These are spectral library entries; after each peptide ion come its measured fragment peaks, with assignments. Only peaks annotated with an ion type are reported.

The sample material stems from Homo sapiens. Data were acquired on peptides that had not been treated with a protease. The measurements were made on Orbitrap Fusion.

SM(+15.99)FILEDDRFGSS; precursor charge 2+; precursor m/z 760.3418
120.081=3[imm(F)] 171.076=2[b2-CH4SO] 235.075=10[b2] 382.144=8[b3] 553.275=4[y5]
668.303=4[y6] 728.342=3[precursor-CH4SO^2] 912.370=12[y8] 1025.455=30[y9] 1138.533=8[y10]
1285.609=8[y11] 1519.674=100[precursor]
Confidence: firm, 99%